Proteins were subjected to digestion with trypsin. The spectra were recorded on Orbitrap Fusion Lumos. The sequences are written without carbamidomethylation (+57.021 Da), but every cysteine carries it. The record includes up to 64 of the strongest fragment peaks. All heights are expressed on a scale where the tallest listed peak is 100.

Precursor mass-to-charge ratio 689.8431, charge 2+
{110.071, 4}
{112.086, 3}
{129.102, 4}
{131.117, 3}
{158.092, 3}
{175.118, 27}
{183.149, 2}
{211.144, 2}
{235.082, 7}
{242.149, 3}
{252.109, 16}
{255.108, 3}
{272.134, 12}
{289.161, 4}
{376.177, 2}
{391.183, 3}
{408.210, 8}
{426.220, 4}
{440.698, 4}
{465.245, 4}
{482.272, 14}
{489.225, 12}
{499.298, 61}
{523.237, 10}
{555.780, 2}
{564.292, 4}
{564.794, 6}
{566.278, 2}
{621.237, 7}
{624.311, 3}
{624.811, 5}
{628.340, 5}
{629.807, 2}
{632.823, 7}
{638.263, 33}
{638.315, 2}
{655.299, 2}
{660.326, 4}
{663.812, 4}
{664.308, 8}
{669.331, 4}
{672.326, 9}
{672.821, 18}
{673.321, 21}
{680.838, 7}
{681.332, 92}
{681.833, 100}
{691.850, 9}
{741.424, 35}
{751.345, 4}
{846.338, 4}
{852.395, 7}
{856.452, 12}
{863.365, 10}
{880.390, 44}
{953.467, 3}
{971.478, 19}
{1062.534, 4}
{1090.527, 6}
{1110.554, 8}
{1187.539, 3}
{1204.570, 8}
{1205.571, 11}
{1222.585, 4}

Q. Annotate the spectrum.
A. 175.118 (y1), 289.161 (y2), 499.298 (y4), 628.340 (y5), 741.424 (y6), 856.452 (y7), 971.478 (y8), 564.292 (y9++), 632.823 (y10++), 252.109 (b2), 408.210 (b3), 523.237 (b4), 638.263 (b5), 751.345 (b6), 376.177 (b6++), 880.390 (b7), 440.698 (b7++), 489.225 (b8++), 1090.527 (b9), 1204.570 (b10), 158.092 (y1-NH3), 272.134 (y2-NH3), 482.272 (y4-NH3), 953.467 (y8-H2O), 1110.554 (y9-NH3), 555.780 (y9-NH3++), 624.311 (y10-NH3++), 235.082 (b2-NH3), 391.183 (b3-NH3), 621.237 (b5-NH3), 863.365 (b7-NH3), 1187.539 (b10-NH3), 852.395 (a7), 1062.534 (a9), 680.838 (parent-H2O++), 681.332 (parent-NH3++), 183.149 (int. PI-CO), 211.144 (int. PI), 110.071 (immonium H), 112.086 (immonium R-NH3), 681.833 (parent-NH3++ isotope), 1205.571 (b10 isotope)

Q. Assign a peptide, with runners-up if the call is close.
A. NHRDDLEPINR
Est. probability: 99%

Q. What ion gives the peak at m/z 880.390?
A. m/z 880.390 is b7: the first 7 residues (NHRDDLE), charge 1+.

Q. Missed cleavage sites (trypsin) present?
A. 1 missed: after R3.